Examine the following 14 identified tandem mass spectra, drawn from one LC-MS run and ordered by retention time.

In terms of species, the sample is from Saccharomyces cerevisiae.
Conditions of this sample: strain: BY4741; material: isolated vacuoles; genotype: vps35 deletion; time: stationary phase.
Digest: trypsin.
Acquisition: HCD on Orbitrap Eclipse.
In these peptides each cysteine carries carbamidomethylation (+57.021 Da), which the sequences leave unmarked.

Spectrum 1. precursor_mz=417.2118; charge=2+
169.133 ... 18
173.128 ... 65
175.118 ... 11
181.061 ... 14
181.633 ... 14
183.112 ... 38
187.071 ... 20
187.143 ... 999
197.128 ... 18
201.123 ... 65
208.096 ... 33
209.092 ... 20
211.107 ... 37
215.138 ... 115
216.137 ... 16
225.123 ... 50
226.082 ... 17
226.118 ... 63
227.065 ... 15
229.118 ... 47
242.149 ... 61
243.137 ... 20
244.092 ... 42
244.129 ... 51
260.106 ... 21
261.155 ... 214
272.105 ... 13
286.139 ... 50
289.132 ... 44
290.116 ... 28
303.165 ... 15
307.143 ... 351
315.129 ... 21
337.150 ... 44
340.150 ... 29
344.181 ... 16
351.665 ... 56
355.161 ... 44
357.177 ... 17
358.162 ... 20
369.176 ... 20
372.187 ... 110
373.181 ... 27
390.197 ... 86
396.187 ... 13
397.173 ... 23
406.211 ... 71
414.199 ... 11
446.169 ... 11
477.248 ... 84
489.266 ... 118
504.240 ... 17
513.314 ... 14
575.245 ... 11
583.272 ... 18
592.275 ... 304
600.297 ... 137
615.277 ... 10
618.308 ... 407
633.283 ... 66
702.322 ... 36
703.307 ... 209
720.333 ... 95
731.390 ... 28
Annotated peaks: y_2 +CK 307.14, y_3 +V 406.21, y_4 +A 477.25, y_5 +D 592.28, y_6 +Q 720.33, b_2 +LQ 242.15, b_3 +D 357.18, y_2-18 289.13, y_2-17 290.12, y_5-17 575.25, y_6-18 702.32, y_6-17 703.31, y_6-18^2+ 351.67, b_2-17 225.12, b_3-17 340.15, internal DAV 286.14, internal QDA 315.13, internal QDAV 414.20, internal DAVC 446.17
Leading candidate: LQDAVCK [very strong, 99%]

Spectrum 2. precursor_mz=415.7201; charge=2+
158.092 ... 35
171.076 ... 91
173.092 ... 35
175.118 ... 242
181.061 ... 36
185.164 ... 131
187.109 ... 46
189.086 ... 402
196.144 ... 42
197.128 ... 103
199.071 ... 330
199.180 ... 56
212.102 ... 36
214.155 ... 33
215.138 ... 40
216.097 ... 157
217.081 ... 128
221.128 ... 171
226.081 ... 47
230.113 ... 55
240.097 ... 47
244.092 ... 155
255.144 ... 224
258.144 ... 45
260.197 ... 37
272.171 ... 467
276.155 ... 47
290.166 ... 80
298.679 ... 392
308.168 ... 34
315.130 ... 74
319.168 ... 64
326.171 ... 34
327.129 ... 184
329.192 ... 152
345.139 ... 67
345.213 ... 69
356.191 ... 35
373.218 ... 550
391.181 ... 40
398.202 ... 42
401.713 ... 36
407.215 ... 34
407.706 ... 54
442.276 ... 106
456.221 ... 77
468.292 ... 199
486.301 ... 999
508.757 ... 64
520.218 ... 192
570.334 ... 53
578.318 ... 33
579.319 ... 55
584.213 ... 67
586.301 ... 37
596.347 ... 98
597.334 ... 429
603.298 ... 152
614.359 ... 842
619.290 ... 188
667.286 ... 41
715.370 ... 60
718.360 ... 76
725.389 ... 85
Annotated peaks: y_1 +R 175.12, y_2 +P 272.17, y_3 +T 373.22, y_4 +L 486.30, y_5 +Q 614.36, b_2 +DT 217.08, b_3 +Q 345.14, y_1-17 158.09, y_2-17 255.14, y_3-17 356.19, y_4-18 468.29, y_5-18 596.35, y_5-17 597.33, y_5-18^2+ 298.68, b_2-18 199.07, b_3-18 327.13, a_2 189.09, internal LT-18 197.13, internal TQ-18 212.10, internal LT 215.14, internal TQ 230.11
Leading candidate: DTQLTPR [very strong, 99%]

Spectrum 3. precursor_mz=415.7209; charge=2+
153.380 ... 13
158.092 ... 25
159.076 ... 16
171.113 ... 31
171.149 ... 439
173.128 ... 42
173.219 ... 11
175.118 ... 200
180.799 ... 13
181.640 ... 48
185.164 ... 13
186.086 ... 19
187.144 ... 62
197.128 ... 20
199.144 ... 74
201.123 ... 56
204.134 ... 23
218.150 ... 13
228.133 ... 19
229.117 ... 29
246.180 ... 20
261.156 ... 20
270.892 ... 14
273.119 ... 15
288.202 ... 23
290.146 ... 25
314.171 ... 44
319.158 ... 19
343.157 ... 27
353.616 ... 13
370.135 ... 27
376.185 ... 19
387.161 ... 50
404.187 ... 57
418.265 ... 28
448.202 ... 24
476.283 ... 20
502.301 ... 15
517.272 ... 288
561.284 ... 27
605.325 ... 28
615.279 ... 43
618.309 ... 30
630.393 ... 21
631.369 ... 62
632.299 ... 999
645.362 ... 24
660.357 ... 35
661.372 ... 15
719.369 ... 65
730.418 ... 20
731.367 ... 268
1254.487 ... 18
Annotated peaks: y_1 +R 175.12, y_2 +D 290.15, y_3 +N 404.19, y_4 +I 517.27, y_5 +D 632.30, y_6 +V 731.37, b_2 +VV 199.14, b_3 +D 314.17, y_1-17 158.09, y_2-17 273.12, y_3-17 387.16, a_2 171.15, internal DI-28 201.12, internal IN 228.13, internal DI 229.12
Leading candidate: VVDINDR [very strong, 99%]
Probably co-isolated: AVVIEDGK (2+), giving b_2 171.11, y_2 204.13, y_3 319.16, y_4 448.20, y_5 561.28, y_6 660.36

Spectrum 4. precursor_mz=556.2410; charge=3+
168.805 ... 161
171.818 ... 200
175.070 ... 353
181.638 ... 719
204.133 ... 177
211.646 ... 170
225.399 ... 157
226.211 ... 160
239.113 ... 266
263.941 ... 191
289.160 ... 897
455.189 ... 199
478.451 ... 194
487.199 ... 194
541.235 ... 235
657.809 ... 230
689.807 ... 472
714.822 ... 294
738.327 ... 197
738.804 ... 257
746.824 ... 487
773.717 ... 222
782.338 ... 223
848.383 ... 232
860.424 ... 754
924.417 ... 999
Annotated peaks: y_2 +NR 289.16, y_7 924.42, y_11^2+ 689.81, y_12^2+ +N 746.82, b_2 +SS 175.07, y_7-64 860.42, y_12-64^2+ 714.82, internal TDTH 455.19
Leading candidate: SSNTDTHPLM[Oxidation]YDNR [strong, 90%]

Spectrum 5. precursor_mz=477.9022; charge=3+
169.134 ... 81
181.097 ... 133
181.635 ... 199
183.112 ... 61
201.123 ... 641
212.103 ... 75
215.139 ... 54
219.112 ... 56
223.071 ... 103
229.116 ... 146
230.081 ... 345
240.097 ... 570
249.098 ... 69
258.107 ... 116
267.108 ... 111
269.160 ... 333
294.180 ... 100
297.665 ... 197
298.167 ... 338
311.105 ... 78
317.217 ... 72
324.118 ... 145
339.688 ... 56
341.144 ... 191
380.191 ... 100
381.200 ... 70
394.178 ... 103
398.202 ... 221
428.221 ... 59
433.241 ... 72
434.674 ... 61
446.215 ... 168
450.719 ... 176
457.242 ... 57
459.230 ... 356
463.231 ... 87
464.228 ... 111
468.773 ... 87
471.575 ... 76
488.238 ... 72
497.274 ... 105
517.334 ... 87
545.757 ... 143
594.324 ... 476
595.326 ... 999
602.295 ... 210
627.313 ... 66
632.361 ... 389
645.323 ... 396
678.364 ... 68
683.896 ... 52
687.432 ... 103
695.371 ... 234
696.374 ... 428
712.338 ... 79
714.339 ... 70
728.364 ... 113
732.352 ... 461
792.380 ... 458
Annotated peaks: y_4 433.24, y_7 +PSD 732.35, y_9^2+ +DK 488.24, y_10^2+ +D 545.76, y_11^2+ +L 602.30, b_2 +DL 229.12, y_7-18 714.34, a_2 201.12
Leading candidate: DLLDDKPSDGTQK [strong, 90%]

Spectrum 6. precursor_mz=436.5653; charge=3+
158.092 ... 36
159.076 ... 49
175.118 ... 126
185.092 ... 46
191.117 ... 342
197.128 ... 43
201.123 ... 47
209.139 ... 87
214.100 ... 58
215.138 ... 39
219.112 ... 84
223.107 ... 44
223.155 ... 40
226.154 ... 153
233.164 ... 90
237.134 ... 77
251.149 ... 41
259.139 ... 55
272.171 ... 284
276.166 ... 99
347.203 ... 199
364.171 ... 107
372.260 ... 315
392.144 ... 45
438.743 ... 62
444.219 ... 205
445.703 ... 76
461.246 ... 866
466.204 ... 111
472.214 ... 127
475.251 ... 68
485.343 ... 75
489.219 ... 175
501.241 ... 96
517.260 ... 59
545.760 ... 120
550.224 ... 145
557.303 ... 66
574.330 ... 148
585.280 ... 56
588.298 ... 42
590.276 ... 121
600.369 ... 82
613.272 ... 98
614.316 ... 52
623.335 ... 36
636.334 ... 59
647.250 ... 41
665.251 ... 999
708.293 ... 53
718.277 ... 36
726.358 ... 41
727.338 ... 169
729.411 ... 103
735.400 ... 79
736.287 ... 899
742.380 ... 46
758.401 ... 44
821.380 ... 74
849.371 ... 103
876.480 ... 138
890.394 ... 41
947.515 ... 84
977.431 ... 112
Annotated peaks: y_3 +PKK 372.26, y_4 +I 485.34, y_5 +D 600.37, y_6 +E 729.41, y_7 +F 876.48, y_7^2+ 438.74, y_8 +A 947.52, b_2 +AS 159.08
Leading candidate: ASTTAFEDIPKK [strong, 90%]

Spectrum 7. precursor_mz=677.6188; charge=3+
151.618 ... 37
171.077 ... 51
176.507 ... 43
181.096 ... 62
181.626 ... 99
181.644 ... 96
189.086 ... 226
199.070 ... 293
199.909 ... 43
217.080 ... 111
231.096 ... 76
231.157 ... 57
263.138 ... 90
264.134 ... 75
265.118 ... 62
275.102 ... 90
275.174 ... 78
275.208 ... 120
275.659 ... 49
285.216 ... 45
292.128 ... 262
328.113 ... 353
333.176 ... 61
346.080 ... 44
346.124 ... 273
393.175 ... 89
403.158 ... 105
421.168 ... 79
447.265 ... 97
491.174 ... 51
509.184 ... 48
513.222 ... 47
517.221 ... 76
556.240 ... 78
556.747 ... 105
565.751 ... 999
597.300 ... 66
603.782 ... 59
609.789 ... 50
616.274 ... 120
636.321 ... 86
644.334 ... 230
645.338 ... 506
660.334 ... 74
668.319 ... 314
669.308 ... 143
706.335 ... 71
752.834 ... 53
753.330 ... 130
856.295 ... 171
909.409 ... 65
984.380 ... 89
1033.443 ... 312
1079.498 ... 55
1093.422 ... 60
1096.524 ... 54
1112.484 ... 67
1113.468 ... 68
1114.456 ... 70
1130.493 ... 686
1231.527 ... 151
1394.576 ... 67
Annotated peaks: y_2 +KK 275.21, y_6 706.34, y_9 +PDD 1033.44, y_9^2+ 517.22, y_10 +P 1130.49, y_10^2+ 565.75, y_11 +T 1231.53, y_11^2+ 616.27, b_2 +DT 217.08, b_3 +E 346.12, b_4 +Y 509.18, y_10-18 1112.48, y_10-17 1113.47, y_10-18^2+ 556.75, y_13-18^2+ 752.83, y_13-17^2+ 753.33, b_2-18 199.07, b_3-18 328.11, b_4-18 491.17, a_2 189.09, internal TE 231.10, internal YQ-28 264.13, internal YT 265.12, internal YQ 292.13, internal QYT 393.18, internal EYQ-18 403.16, internal EYQ 421.17, internal YQYT 556.24
Leading candidate: DTEYQYTPPDDNSDDKK [very strong, 99%]

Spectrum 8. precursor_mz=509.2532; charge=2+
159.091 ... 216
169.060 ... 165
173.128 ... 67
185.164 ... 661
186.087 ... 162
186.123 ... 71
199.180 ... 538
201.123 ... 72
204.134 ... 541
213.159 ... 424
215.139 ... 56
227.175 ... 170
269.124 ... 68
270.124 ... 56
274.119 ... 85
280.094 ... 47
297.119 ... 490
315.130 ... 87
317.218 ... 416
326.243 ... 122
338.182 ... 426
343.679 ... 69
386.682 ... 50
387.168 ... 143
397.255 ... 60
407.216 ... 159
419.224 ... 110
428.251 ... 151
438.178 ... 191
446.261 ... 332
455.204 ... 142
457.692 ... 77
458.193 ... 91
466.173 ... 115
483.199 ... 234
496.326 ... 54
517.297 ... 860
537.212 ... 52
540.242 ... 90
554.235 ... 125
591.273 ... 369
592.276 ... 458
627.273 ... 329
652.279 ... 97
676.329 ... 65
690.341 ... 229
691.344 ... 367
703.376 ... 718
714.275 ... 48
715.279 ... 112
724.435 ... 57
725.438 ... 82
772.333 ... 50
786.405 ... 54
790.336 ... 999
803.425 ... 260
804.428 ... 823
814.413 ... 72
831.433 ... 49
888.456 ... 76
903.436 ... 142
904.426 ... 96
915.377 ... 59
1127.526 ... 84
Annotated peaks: y_2 +GK 204.13, y_3 +I 317.22, y_4 +E 446.26, y_5 +A 517.30, y_6 +W 703.38, y_7 +Q 831.43, y_8 +G 888.46, b_3 +EGQ 315.13, y_2-18 186.12, y_4-18 428.25, y_6-17^2+ 343.68, y_7-17 814.41, y_7-18^2+ 407.22, b_2-18 169.06, b_3-18 297.12, b_4-18 483.20, b_5-18 554.24, internal WAE 387.17, imm(W) 159.09
Leading candidate: EGQWAEIGK [very strong, 99%]

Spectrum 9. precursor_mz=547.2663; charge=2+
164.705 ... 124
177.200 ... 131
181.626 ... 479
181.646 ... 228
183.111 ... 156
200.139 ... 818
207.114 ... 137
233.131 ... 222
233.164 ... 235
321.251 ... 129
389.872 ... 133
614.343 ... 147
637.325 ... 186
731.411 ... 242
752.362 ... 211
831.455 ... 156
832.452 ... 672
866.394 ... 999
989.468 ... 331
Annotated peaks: y_5 637.33, y_6 +D 752.36, y_7 +N 866.39, a_2 200.14
Leading candidate: NINDIDFSR [strong, 90%]

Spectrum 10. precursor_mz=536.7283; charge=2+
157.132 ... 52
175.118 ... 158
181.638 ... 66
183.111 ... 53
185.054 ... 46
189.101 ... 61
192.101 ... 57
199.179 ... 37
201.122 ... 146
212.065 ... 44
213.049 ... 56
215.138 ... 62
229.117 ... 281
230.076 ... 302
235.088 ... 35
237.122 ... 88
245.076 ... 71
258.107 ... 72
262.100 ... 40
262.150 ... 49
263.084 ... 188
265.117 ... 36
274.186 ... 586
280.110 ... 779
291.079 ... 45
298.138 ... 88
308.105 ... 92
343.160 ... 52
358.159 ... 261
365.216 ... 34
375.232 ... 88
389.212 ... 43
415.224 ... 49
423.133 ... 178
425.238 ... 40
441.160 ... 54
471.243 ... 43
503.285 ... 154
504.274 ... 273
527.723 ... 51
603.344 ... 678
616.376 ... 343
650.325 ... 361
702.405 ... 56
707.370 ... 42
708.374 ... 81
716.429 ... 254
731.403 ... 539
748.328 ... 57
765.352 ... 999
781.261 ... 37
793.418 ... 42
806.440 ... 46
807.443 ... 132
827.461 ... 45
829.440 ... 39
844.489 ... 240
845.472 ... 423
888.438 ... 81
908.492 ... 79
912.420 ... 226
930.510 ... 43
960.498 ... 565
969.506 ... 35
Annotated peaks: y_1 +R 175.12, y_2 +V 274.19, y_3 +D 389.21, y_5 +FN 650.33, y_6 +D 765.35, y_7 +F 912.42, b_2 +CF 308.11, b_3 +D 423.13, y_6-17 748.33, b_6-18 781.26, a_2 280.11, p-18^2+ 527.72
Leading candidate: CFDFNDVR [very strong, 99%]
Probably co-isolated: IDEIVEISR (2+), giving b_2 229.12, y_2 262.15, b_3 358.16, y_3 375.23, b_4 471.24, y_4 504.27, y_5 603.34, y_6 716.43, y_7 845.47, y_8 960.50

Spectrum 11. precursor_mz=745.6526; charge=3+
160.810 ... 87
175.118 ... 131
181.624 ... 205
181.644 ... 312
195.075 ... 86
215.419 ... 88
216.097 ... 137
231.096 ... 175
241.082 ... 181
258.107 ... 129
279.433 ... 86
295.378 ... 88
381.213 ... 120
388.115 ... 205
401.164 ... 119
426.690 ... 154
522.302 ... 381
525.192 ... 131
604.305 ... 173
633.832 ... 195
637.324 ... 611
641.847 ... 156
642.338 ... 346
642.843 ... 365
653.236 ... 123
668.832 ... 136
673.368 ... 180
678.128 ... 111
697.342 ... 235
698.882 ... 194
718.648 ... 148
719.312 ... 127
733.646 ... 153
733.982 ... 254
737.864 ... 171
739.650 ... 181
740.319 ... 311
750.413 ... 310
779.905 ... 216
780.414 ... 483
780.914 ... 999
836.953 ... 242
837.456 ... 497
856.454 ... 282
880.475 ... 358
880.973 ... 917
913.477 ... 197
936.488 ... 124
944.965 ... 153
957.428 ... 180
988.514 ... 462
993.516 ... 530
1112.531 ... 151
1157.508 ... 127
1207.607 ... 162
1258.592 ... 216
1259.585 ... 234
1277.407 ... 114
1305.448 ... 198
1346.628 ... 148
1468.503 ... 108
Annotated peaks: y_1 +R 175.12, y_4 +FLS 522.30, y_5 +D 637.32, y_6 +I 750.41, y_7 +Y 913.48, y_10 +TDE 1258.59, b_2 +QE 258.11, b_2-17 241.08, b_3-17 388.12, b_10-17 1305.45, b_11-17 1468.50, p-18^3+ 739.65, y_10 iso1 1259.59
Leading candidate: QEM[Oxidation]CQFHTDEYIDFLSR [strong, 90%]

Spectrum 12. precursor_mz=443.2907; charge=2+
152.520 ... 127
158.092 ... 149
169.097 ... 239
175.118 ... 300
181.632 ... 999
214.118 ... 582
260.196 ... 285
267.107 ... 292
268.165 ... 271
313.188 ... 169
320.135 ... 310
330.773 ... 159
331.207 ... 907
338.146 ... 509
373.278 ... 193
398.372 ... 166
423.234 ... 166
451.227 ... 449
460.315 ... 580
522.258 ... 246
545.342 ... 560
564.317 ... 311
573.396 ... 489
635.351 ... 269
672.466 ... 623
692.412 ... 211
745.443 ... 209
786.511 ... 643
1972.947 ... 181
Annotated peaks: y_2 +LK 260.20, y_3 +L 373.28, y_4 +S 460.32, y_5 +L 573.40, y_6 +V 672.47, y_7 +N 786.51, b_2 +VN 214.12, b_3 +V 313.19
Leading candidate: VNVLSLLK [very strong, 99%]

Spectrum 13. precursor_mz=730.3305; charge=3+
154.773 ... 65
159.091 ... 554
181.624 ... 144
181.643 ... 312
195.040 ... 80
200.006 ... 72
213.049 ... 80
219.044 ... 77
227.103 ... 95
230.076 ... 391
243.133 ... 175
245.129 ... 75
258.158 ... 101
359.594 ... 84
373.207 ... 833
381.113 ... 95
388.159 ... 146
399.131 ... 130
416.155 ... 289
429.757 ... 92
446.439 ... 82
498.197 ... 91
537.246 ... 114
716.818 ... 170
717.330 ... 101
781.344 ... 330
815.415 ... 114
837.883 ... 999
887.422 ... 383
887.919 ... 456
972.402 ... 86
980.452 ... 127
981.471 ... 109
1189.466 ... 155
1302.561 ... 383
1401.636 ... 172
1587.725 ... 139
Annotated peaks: y_3 +PEK 373.21, y_9^2+ 537.25, y_12^2+ +IMD 716.82, y_13^2+ +E 781.34, y_14^2+ +I 837.88, y_15^2+ +V 887.42, y_16^2+ +W 980.45, b_2 +DN 230.08, b_3 +W 416.16, b_2-17 213.05, b_3-17 399.13, b_4-17 498.20, a_3 388.16, internal PE 227.10, internal IE 243.13, internal IM 245.13, imm(W) 159.09, y_15^2+ iso1 887.92
Leading candidate: DNWVIEIMDQRGDEDPEK [strong, 90%]

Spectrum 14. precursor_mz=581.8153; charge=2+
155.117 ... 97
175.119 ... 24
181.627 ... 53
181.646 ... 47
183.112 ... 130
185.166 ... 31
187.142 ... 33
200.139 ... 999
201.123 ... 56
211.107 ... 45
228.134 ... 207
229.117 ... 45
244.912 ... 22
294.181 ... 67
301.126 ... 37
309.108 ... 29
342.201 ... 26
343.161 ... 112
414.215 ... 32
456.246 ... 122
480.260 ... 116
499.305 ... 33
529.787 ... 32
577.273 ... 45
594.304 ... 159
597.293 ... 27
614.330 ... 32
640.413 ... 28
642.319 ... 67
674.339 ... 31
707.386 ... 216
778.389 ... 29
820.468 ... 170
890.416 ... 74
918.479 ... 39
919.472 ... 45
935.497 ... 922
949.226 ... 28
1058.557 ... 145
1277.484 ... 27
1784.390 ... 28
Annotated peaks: y_2 +FK 294.18, y_3 +W 480.26, y_4 +N 594.30, y_5 +L 707.39, y_6 +I 820.47, y_7 +D 935.50, b_2 +NI 228.13, b_3 +D 343.16, b_4 +I 456.25, y_4-17 577.27, y_7-17 918.48, b_2-17 211.11, a_2 200.14, internal ID-28 201.12, internal ID 229.12, internal IDI 342.20, internal LNW 414.22
Leading candidate: NIDILNWFK [very strong, 99%]